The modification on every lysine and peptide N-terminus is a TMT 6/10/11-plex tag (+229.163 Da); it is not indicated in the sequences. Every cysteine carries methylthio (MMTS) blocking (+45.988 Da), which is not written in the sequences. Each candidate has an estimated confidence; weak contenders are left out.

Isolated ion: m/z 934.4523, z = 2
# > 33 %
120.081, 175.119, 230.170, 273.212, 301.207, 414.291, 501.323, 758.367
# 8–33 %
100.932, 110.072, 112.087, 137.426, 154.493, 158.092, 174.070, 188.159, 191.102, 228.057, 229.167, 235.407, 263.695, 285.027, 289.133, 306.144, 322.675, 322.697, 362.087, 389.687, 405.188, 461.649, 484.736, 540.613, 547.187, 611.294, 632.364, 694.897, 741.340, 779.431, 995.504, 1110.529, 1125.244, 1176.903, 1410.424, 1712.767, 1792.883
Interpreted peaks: 175.119 -> y(1); 611.294 -> y(5); 758.367 -> y(6); 301.207 -> b(1); 414.291 -> b(2); 501.323 -> b(3); 632.364 -> b(4); 779.431 -> b(5); 995.504 -> b(7); 1110.529 -> b(8); 158.092 -> y(1)-17; 289.133 -> y(2)-17; 741.340 -> y(6)-17; 273.212 -> a(1); 306.144 -> int FGT; 112.087 -> imm R-17; 120.081 -> imm F; 230.170 -> whole tag
Call: ALSMFSEDFGTFMR
Certainty: 99%
Theoretical neutral mass: 1866.8847 Da | Error: +2.8 ppm | Source protein: Heat shock protein beta-7 (HSPB7, G1T039) | Protein positions: 44-57 | Taxon: Oryctolagus cuniculus | Neutral mass: 1866.890 Da | Order not shown by the fragments: S6-E7, G10-M13

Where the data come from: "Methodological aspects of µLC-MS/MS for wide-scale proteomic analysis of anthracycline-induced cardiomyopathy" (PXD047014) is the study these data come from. The origin of the sample is Oryctolagus cuniculus. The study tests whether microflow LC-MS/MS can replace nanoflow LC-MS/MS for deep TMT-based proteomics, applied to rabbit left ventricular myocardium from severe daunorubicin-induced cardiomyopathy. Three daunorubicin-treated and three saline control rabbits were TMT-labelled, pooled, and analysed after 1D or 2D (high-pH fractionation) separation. The proteins were cleaved with trypsin. Spectra were recorded on Q Exactive using HCD fragmentation.